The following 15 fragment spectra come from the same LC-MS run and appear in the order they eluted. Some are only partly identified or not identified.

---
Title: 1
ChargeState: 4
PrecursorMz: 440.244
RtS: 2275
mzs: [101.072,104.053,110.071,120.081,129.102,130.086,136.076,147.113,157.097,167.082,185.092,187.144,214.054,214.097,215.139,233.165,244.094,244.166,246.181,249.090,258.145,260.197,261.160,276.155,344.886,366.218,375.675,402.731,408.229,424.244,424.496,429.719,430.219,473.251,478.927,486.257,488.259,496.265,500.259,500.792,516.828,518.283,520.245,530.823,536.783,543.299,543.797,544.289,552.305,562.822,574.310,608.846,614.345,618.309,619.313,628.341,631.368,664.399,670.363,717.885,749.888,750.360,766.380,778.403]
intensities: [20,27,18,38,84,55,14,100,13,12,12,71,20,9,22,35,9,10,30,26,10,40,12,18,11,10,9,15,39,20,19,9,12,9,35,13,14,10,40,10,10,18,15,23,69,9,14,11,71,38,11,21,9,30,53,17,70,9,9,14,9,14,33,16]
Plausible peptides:
* LRTM[Oxidation]LVRTHMQDLK, good
PTMs: oxidation on M4 | Bond coverage: 4 of 13 | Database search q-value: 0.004 | Order not shown by the fragments: L1-H9, Q11-D12
Peak annotations:
101.07,immonium Q
104.05,immonium M
110.07,immonium H
129.10,y1-18
130.09,y1-17
147.11,y1
260.20,y2
424.24,parent-64(4+)
424.50,parent-64(4+) 13C
486.26,y4-17
500.26,b12(3+)
562.82,b9(2+)
628.34,b10(2+)
749.89,b12(2+)

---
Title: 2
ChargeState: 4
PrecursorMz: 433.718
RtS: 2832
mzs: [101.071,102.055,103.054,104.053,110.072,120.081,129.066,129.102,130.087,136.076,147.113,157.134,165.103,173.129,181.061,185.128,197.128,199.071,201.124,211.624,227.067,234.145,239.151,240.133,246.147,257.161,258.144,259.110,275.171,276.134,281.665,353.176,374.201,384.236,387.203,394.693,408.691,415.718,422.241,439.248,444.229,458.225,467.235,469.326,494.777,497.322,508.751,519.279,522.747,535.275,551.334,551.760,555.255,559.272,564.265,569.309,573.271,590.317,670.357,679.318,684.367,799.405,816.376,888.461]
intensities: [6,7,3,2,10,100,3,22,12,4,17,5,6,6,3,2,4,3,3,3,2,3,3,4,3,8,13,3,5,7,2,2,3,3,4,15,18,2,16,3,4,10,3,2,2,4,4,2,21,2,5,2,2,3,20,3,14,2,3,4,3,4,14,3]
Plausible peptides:
* EDAPRQHVETFFQK, good
PTMs: none | Bond coverage: 6 of 13 | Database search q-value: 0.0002 | Order not shown by the fragments: E1-V8
Peak annotations:
101.07,immonium Q
102.06,a1
110.07,immonium H
120.08,immonium F
129.10,y1-18
130.09,y1-17
147.11,y1
211.62,y3(2+)
227.07,b2-18
257.16,y2-18
258.14,y2-17
275.17,y2
276.13,b5-18(2+)
408.69,b7-18(2+)
422.24,y3
458.23,b8-18(2+)
467.24,b8(2+)
519.28,int(PRQH)
522.75,b9-18(2+)
569.31,y4
573.27,b10-18(2+)
670.36,y5
679.32,b6-18
799.41,y6
816.38,b7-18

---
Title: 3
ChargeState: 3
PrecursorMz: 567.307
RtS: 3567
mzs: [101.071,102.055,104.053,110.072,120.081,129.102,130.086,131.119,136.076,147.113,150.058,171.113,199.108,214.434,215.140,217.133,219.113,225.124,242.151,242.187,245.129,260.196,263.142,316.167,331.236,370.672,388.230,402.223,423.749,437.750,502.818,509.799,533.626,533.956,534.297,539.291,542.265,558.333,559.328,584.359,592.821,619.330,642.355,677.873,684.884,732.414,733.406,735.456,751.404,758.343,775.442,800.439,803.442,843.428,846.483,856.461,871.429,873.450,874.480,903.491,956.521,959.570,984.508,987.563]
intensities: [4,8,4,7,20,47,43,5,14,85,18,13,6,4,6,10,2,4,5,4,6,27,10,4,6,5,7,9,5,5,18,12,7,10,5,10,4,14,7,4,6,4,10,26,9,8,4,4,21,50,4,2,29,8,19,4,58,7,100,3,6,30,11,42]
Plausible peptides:
* TPFAVASTRSTSAYLK, good
PTMs: none | Bond coverage: 7 of 15 | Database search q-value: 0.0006 | Order not shown by the fragments: A6-Y14
Peak annotations:
120.08,immonium F
129.10,y1-18
130.09,y1-17
136.08,immonium Y
147.11,y1
171.11,a2
199.11,b2
242.15,int(AVA)
242.19,y2-18
260.20,y2
316.17,int(PFA)
533.63,y15(3+)
533.96,y15(3+) 13C
592.82,y11(2+)
642.36,y12(2+)
677.87,y13(2+)
751.40,y14(2+)
Looks chimeric with: ELRGYLAAIK (2+, m/z 567.34): y3 331.24, b7 803.44, b8 874.48, b9 987.56

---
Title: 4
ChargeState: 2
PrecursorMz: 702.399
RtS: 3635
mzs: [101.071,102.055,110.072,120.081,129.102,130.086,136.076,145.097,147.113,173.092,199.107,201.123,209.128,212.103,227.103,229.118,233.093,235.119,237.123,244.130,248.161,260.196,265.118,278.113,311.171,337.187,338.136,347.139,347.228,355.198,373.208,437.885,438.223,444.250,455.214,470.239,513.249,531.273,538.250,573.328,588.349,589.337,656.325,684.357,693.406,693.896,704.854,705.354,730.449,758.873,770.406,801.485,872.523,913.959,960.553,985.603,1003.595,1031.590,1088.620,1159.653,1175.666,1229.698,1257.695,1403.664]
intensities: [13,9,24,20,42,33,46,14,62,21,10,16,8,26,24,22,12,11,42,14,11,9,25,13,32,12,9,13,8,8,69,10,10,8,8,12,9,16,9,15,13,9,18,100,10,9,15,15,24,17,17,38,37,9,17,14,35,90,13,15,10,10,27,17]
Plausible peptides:
* VEIVRYISAPEK, good
PTMs: none | Bond coverage: 5 of 11 | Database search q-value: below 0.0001 | Order not shown by the fragments: V1-E2, I3-I7, P10-E11
Peak annotations:
102.06,immonium E
129.10,y1-18
130.09,y1-17
136.08,immonium Y
147.11,y1
201.12,a2
229.12,b2
355.20,y3-18
373.21,y3
444.25,y4
531.27,y5
588.35,y10(2+)
693.41,parent-18(2+)
693.90,parent-17(2+)
960.55,b8
1003.60,a9
1031.59,b9
1175.67,y10
1229.70,a11
1257.70,b11

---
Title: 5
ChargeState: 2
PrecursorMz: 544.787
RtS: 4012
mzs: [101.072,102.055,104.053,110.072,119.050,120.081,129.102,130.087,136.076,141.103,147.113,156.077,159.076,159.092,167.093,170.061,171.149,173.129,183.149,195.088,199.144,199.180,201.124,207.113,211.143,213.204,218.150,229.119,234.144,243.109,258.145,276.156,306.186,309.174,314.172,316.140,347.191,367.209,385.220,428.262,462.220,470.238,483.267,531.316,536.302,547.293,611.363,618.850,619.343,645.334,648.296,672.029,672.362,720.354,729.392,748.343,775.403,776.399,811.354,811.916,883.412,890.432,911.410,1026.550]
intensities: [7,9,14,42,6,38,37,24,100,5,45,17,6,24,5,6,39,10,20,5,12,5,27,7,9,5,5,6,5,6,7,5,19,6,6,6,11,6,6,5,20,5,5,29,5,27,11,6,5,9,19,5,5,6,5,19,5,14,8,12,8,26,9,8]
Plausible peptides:
* VVDLDPCLSK, firm
PTMs: none | Bond coverage: 5 of 9 | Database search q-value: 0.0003 | Order not shown by the fragments: L4-D5, P6-L8
Peak annotations:
129.10,y1-18
130.09,y1-17
147.11,y1
171.15,a2
199.14,b2
234.14,y2
314.17,b3
547.29,y5
775.40,y7
890.43,y8

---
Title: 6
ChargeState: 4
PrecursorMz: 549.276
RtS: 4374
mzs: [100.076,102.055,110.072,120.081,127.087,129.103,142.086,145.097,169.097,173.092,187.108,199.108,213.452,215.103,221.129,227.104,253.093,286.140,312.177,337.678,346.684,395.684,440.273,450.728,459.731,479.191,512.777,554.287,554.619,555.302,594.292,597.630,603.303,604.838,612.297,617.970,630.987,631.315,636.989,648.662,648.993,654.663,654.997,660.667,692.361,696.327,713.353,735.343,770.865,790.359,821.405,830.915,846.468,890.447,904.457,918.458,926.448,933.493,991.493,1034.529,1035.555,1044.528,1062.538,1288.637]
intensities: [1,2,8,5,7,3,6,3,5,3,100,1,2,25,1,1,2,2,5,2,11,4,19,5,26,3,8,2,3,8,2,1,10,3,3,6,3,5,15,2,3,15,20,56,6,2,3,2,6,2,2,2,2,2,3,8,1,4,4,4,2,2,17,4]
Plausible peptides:
* DVATFLRWASEPEHDHRK, firm
PTMs: none | Bond coverage: 10 of 17 | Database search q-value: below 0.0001 | Order not shown by the fragments: D1-V2, L6-R7, W8-E11, H16-K18
Peak annotations:
102.06,immonium E
110.07,immonium H
120.08,immonium F
129.10,y1-18
145.10,int(AT-28)
173.09,int(AT)
187.11,a2
199.11,int(EP-28)
215.10,b2
227.10,int(EP)
253.09,int(HD)
286.14,b3
337.68,y5-18(2+)
346.68,y5(2+)
440.27,y3
450.73,y7-18(2+)
459.73,y7(2+)
479.19,int(PEHD)
554.29,y13(3+)
554.62,y13(3+) 13C
555.30,y4
603.30,y14(3+)
636.99,y15(3+)
660.67,y16(3+)
692.36,y5
696.33,y11(2+)
821.41,y6
830.92,y13(2+)
904.46,y14(2+)
918.46,y7

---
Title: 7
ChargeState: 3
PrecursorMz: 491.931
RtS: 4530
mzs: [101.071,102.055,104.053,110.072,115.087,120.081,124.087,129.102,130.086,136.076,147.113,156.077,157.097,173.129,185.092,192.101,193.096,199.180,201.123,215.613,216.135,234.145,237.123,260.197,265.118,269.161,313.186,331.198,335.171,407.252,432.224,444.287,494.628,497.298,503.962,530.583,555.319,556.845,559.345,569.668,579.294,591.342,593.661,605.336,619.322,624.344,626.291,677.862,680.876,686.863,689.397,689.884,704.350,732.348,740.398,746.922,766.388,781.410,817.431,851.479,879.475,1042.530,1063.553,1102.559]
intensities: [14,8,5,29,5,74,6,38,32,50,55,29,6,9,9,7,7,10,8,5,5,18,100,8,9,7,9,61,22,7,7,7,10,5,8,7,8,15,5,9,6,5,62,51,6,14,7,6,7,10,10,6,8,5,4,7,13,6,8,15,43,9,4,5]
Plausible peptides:
* TYTDRVFFLPSK, firm
PTMs: none | Bond coverage: 7 of 11 | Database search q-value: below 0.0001 | Order not shown by the fragments: T3-D4, R5-F8
Peak annotations:
120.08,immonium F
129.10,y1-18
130.09,y1-17
136.08,immonium Y
147.11,y1
157.10,y3-18(2+)
185.09,int(PS)
216.14,y2-18
234.15,y2
237.12,a2
265.12,b2
313.19,y3-18
331.20,y3
444.29,y4
497.30,y8(2+)
605.34,y10(2+)
677.86,y11-18(2+)
686.86,y11(2+)

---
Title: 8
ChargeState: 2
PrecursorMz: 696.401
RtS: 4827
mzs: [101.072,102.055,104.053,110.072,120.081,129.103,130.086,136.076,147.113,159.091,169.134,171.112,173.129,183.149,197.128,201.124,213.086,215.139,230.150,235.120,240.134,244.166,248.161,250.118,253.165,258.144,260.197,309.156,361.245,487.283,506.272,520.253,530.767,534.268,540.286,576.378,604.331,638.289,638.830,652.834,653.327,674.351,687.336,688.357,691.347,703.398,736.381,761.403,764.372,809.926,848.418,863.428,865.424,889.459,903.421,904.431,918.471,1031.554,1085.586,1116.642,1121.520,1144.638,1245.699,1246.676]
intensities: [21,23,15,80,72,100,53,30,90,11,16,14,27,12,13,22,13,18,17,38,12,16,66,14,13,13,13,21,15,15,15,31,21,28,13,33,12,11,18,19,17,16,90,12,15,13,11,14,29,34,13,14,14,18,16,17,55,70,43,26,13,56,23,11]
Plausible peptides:
* NYIRLEELLTK, good
PTMs: none | Bond coverage: 4 of 10 | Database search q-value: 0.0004 | Order not shown by the fragments: N1-E7
Peak annotations:
102.06,immonium E
129.10,y1-18
130.09,y1-17
136.08,immonium Y
147.11,y1
230.15,y2-18
248.16,y2
250.12,a2
361.25,y3
918.47,b7
1031.55,b8
1116.64,a9
1144.64,b9

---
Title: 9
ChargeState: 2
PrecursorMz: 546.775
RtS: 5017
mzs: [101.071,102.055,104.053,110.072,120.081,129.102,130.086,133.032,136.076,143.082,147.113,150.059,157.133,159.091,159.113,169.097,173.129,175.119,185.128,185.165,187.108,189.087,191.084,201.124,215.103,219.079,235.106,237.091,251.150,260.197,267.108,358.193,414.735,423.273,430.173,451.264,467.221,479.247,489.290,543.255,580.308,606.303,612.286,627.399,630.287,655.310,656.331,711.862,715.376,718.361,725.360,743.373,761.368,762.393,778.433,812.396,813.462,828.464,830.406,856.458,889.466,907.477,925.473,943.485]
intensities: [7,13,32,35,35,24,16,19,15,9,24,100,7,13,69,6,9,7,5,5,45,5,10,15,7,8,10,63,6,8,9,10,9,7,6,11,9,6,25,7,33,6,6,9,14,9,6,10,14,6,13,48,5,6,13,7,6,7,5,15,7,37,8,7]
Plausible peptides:
* LEEFPNICK, tentative
Peak annotations:
102.06,immonium E
120.08,immonium F
129.10,y1-18
130.09,y1-17
147.11,y1

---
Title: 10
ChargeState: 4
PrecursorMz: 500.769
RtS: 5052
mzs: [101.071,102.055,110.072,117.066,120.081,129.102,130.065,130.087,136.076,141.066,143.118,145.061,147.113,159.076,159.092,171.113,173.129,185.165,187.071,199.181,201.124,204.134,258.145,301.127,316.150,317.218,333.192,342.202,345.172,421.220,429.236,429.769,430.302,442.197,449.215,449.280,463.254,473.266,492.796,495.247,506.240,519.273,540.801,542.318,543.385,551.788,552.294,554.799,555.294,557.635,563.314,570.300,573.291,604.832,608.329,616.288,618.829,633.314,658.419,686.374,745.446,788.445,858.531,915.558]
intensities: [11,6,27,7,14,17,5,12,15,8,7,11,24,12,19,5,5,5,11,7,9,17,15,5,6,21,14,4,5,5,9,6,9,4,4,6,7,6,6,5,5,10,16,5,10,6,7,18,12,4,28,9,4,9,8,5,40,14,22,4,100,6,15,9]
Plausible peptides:
* ETVHGLLRGYQINWWK, good
PTMs: none | Bond coverage: 5 of 15 | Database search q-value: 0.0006 | Order not shown by the fragments: E1-V3, H4-I12
Peak annotations:
101.07,immonium Q
102.06,a1
110.07,immonium H
129.10,y1-18
130.09,y1-17
136.08,immonium Y
147.11,y1
159.09,immonium W
333.19,y2
449.22,b4-18
473.27,b9-18(2+)
506.24,b5-18
519.27,y3
554.80,b10-18(2+)
555.29,b10-17(2+)
557.64,y13(3+)
616.29,y4-17
618.83,b11-18(2+)
633.31,y4

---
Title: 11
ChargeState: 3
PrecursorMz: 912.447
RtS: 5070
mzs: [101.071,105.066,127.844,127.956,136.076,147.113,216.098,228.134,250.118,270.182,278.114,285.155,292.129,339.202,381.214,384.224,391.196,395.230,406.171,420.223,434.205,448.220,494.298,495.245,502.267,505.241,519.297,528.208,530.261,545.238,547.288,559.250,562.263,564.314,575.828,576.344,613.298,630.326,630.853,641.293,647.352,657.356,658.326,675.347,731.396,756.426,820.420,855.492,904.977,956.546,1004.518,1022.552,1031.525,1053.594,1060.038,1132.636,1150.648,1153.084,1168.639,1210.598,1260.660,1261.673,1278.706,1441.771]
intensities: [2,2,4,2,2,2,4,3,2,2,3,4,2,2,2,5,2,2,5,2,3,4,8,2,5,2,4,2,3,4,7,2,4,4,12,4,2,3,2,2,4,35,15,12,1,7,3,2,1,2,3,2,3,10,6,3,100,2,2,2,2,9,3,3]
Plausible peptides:
* SQTNWGPGESFRTALVSADGEEVAVK, tentative
Peak annotations:
101.07,immonium Q
147.11,y1
216.10,b2
731.40,y7
1031.53,y20(2+)
1060.04,y21(2+)
1153.08,y22(2+)

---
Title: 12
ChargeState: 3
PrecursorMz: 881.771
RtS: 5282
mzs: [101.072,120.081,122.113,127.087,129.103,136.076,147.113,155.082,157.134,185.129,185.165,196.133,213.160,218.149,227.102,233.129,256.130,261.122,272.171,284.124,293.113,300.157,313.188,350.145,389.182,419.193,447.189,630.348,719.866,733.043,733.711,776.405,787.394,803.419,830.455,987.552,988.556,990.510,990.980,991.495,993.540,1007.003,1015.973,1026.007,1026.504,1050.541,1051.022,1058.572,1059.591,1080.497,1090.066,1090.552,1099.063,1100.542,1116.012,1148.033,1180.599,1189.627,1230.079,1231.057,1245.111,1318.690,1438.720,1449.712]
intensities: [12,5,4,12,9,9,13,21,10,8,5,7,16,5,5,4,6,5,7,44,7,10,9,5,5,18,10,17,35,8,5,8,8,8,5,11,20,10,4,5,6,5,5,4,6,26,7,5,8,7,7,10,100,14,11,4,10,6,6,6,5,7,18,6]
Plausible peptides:
* GPEYPSSSTSHRLDALDQLLEEAK, good
PTMs: none | Bond coverage: 9 of 23 | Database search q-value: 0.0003 | Order not shown by the fragments: G1-P2, S7-A15, L16-D17, Q18-E22
Peak annotations:
101.07,immonium Q
127.09,a2
129.10,y1-18
136.08,immonium Y
147.11,y1
155.08,b2
157.13,int(AL-28)
185.13,int(AL)
218.15,y2
227.10,int(PE)
233.13,int(YP-28)
256.13,a3
261.12,int(YP)
284.12,b3
293.11,int(EY)
300.16,int(LDA)
419.19,a4
447.19,b4
787.39,y21(3+)
830.46,y7
1007.00,y18(2+)
1050.54,y19(2+)
1058.57,y9
1090.07,y20-18(2+)
1090.55,y20-17(2+)
1099.06,y20(2+)
1180.60,y21(2+)
1245.11,y22(2+)

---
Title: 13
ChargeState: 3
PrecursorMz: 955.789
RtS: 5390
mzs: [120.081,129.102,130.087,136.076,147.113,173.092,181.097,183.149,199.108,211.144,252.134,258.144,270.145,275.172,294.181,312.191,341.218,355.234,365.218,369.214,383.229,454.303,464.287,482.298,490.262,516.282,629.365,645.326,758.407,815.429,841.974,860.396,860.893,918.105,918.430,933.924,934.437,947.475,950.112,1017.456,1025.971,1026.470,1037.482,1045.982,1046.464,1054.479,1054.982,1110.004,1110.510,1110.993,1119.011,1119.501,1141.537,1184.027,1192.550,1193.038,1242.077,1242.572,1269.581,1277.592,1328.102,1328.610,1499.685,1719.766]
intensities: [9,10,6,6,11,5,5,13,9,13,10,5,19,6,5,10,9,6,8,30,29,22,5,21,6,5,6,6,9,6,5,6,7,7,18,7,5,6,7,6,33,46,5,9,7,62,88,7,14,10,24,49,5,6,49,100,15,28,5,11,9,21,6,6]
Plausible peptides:
* LPTAVFEGPSFGYTEQSARSCFSQQK, firm
PTMs: none | Bond coverage: 15 of 25 | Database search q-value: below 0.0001 | Order not shown by the fragments: L1-P2, P9-S10, G12-Y13, T14-E15, S17-F22, S23-Q24
Peak annotations:
120.08,immonium F
129.10,y1-18
130.09,y1-17
136.08,immonium Y
147.11,y1
173.09,int(TA)
181.10,int(PT-18)
183.15,a2
199.11,int(PT)
211.14,b2
252.13,int(PTA-18)
258.14,y2-17
270.15,int(PTA)
275.17,y2
294.18,b3-18
312.19,b3
355.23,a4
365.22,b4-18
369.21,int(PTAV)
383.23,b4
454.30,a5
464.29,b5-18
482.30,b5
490.26,y4
516.28,int(PTAVF)
629.37,b6
645.33,int(PTAVFE)
758.41,b7
815.43,b8
860.40,y15(2+)
860.89,y15(2+) 13C
933.92,y16(2+)
950.11,parent-17(3+)
1017.46,y18-17(2+)
1025.97,y18(2+)
1026.47,y18(2+) 13C
1037.48,y9-17
1045.98,y19-17(2+)
1054.48,y19(2+)
1054.98,b20-17(2+)
1110.00,y20-18(2+)
1110.51,y20-18(2+) 13C
1119.01,y20(2+)
1141.54,y10
1184.03,y21-17(2+)
1192.55,y21(2+)
1242.08,y22(2+)
1242.57,y22(2+) 13C
1269.58,y11
1277.59,y23(2+)
1328.10,y24(2+)
1328.61,y24(2+) 13C
1499.69,y13
1719.77,y15

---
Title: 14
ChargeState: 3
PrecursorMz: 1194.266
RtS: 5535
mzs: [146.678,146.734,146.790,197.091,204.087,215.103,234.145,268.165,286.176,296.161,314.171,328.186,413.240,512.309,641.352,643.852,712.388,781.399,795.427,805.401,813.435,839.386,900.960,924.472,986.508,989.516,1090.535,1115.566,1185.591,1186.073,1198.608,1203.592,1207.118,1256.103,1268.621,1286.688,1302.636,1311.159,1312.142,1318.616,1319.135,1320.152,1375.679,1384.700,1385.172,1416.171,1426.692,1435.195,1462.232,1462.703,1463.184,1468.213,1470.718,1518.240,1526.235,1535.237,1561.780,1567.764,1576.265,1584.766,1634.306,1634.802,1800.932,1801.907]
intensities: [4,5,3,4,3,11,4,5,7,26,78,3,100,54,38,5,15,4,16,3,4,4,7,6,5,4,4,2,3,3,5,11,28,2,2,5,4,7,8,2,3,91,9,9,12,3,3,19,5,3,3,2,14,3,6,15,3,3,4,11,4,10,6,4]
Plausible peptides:
* [Acetyl]-ATVVVEATEPEPSGSIGNPAASTSPSLSHRFLDSK, good
PTMs: acetylation on the N-terminus | Bond coverage: 15 of 34 | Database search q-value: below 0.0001 | Order not shown by the fragments: A1-T2, P10-E11, P12-I16, G17-N18, P19-A21, S22-S24, P25-L27, S28-D33, S34-K35
Peak annotations:
197.09,b2-18
215.10,b2
234.15,y2
286.18,a3
296.16,b3-18
314.17,b3
328.19,int(VVE)
413.24,b4
512.31,b5
641.35,b6
643.85,y11(2+)
712.39,b7
781.40,y14(2+)
795.43,b8-18
813.44,b8
900.96,y17(2+)
924.47,b9-18
986.51,y19(2+)
989.52,y8
1198.61,y24-17(2+)
1207.12,y24(2+)
1286.69,y11
1311.16,y26-18(2+)
1320.15,y26(2+)
1375.68,y27-18(2+)
1384.70,y27(2+)
1426.69,y28-17(2+)
1435.20,y28(2+)
1462.23,y29-17(2+)
1470.72,y29(2+)
1526.24,y30-18(2+)
1535.24,y30(2+)
1561.78,y14
1576.27,y31-17(2+)
1584.77,y31(2+)
1634.31,y32(2+)
1634.80,y32(2+) 13C
1800.93,y17

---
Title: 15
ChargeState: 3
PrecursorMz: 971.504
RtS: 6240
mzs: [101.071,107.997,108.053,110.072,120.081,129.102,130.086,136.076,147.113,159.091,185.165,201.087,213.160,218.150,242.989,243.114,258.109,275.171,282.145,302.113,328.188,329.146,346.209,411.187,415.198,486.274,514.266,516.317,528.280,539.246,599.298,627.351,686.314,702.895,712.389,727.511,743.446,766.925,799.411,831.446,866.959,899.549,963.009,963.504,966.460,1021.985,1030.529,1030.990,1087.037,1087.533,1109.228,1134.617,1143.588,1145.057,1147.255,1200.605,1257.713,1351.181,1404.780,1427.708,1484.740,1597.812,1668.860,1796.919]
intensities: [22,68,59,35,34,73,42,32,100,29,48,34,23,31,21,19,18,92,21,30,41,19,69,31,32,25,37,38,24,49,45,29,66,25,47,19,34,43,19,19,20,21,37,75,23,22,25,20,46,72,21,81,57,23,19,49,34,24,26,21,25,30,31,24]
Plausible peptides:
* LVDWIILQCAEDIEHPPPGRAHFQK, good
PTMs: none | Bond coverage: 9 of 24 | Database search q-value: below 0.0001 | Order not shown by the fragments: L1-V2, L7-Q8, C9-H15, P16-F23
Peak annotations:
101.07,immonium Q
110.07,immonium H
120.08,immonium F
129.10,y1-18
130.09,y1-17
147.11,y1
159.09,immonium W
185.17,a2
213.16,b2
275.17,y2
328.19,b3
415.20,int(DWI)
486.27,a4
514.27,b4
528.28,int(DWII)
627.35,b5
966.46,y17(2+)
1021.99,y18-17(2+)
1087.04,y19(2+)
1087.53,y19(2+) 13C
1134.62,y10

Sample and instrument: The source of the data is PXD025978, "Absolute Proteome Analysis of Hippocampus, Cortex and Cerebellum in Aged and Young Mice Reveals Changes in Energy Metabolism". The sample was taken from Mus musculus. Sample details: strain: C57BL/10J; extract: SDS lysate, MED FASP LysC and trypsin digest. The protease here was trypsin. Peptides were fragmented with HCD and the spectra were recorded on Q Exactive HF.